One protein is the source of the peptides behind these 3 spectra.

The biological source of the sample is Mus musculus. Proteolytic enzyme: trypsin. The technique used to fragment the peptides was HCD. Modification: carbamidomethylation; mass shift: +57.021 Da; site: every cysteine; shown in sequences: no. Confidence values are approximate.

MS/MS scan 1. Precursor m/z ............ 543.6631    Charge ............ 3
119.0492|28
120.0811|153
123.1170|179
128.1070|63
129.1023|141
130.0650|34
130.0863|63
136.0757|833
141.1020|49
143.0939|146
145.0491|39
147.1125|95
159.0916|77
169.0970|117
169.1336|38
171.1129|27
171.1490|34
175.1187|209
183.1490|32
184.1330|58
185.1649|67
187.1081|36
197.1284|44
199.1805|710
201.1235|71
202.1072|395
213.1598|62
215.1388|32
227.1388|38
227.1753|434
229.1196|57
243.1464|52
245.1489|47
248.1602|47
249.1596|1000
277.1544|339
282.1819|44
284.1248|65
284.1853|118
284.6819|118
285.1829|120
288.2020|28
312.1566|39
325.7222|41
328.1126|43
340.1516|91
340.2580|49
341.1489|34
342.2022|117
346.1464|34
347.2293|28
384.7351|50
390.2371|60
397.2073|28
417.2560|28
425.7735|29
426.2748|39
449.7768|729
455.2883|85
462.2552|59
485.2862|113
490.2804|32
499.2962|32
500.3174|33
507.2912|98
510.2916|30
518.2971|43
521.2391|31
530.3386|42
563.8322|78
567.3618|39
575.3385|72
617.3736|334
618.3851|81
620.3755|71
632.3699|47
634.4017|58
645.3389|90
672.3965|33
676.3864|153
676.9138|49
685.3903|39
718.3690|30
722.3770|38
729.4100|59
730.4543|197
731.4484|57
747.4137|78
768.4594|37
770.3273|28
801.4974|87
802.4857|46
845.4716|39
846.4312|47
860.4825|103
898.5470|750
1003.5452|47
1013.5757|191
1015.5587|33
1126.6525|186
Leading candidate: YIIILDPAISINKR
Confidence: 99%
Assigned peaks: [(249.1596, "a2"), (136.0757, "imm Y"), (898.5470, "y8"), (449.7768, "y8(2+)"), (199.1805, "internal II-CO"), (227.1753, "internal II"), (277.1544, "b2"), (617.3736, "y5"), (175.1187, "y1"), (730.4543, "y6"), (1013.5757, "y9"), (1126.6525, "y10"), (169.0970, "internal PA"), (342.2022, "internal ILD"), (507.2912, "y9(2+)"), (801.4974, "y7"), (455.2883, "internal IILD"), (563.8322, "y10(2+)"), (201.1235, "internal IS"), (620.3755, "y11(2+)"), (284.1248, "internal DPA"), (390.2371, "b3"), (229.1196, "internal LD"), (243.1464, "internal NK"), (141.1020, "internal PA-CO"), (676.9138, "y12(2+)"), (340.2580, "internal III"), (282.1819, "internal PAI"), (530.3386, "y4"), (397.2073, "internal LDPA"), (417.2560, "y3")]

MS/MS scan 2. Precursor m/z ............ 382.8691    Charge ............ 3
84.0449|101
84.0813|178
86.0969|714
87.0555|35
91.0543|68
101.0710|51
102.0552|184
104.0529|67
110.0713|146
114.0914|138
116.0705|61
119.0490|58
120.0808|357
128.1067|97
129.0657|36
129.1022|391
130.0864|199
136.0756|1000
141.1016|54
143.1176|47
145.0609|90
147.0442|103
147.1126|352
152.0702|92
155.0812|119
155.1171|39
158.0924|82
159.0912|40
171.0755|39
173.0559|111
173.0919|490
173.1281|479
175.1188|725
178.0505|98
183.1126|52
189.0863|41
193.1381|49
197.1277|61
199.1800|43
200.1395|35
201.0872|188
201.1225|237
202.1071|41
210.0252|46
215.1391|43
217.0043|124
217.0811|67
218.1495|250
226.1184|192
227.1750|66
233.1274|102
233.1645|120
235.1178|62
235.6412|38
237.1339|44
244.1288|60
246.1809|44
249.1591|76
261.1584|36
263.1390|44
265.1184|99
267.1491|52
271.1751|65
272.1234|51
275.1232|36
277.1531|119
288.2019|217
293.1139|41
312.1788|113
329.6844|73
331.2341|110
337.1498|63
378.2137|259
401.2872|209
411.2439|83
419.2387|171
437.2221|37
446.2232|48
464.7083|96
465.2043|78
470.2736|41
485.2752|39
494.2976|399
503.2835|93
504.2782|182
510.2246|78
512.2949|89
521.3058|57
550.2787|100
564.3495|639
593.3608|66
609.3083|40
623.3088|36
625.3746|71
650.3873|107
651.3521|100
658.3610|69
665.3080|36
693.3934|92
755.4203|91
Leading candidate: YEVPHQFVK
Confidence: 99%
Assigned peaks: [(136.0756, "imm Y"), (129.1022, "y1-H2O"), (120.0808, "imm F"), (147.1126, "y1"), (378.2137, "y6(2+)"), (130.0864, "y1-NH3"), (102.0552, "imm E"), (504.2782, "y4-NH3"), (84.0813, "imm K-NH3"), (419.2387, "y7-NH3(2+)"), (110.0713, "imm H"), (84.0449, "imm E-H2O"), (265.1184, "a2"), (755.4203, "y6"), (329.6844, "y5(2+)"), (658.3610, "y5"), (197.1277, "y3(2+)"), (521.3058, "y4"), (101.0710, "imm Q"), (246.1809, "y2"), (293.1139, "b2"), (261.1584, "y4(2+)")]

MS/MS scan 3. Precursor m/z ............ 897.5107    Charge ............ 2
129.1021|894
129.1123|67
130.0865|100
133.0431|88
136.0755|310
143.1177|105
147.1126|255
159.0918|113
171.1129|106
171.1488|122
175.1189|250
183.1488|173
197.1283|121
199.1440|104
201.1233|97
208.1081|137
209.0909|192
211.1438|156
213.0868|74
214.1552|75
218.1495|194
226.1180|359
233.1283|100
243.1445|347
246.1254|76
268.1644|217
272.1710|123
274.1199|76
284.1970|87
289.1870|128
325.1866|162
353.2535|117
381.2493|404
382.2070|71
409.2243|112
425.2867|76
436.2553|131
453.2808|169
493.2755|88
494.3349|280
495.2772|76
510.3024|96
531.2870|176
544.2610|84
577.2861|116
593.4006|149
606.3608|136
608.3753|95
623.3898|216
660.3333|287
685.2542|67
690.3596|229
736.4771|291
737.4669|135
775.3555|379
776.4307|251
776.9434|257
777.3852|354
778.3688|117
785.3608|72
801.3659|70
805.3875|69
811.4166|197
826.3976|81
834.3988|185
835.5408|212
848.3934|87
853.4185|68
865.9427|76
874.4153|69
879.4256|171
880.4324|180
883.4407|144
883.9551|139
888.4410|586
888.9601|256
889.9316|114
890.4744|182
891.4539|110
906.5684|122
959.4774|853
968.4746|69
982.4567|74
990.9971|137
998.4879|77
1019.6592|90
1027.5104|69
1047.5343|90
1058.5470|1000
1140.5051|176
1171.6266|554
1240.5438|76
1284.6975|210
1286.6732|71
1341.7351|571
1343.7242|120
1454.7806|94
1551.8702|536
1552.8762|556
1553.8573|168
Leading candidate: KNPLGLIVALDENQAAK
Confidence: 99%
Assigned peaks: [(1058.5470, "y10"), (129.1021, "y1-H2O"), (959.4774, "y9"), (888.4410, "y8"), (1341.7351, "y13"), (1552.8762, "y15 M+1"), (1171.6266, "y11"), (1551.8702, "y15"), (381.2493, "internal PLGL"), (775.3555, "y7"), (226.1180, "b2-NH3"), (243.1445, "b2"), (736.4771, "b7"), (660.3333, "y6"), (494.3349, "internal PLGLI"), (147.1126, "y1"), (268.1644, "internal PLG"), (623.3898, "b6"), (835.5408, "b8"), (218.1495, "y2"), (531.2870, "y5"), (183.1488, "internal PL-CO"), (453.2808, "b4"), (325.1866, "internal NPL"), (211.1438, "internal PL"), (593.4006, "internal PLGLIV"), (606.3608, "b6-NH3"), (436.2553, "b4-NH3"), (289.1870, "y3"), (906.5684, "b9"), (171.1129, "internal LG"), (143.1177, "internal LG-CO"), (130.0865, "y1-NH3"), (201.1233, "y2-NH3"), (510.3024, "b5"), (1019.6592, "b10"), (493.2755, "b5-NH3"), (284.1970, "internal LGL"), (425.2867, "a4"), (382.2070, "internal NPLG")]

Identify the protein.
Sucrase-isomaltase, intestinal (Sis, F8VQM5).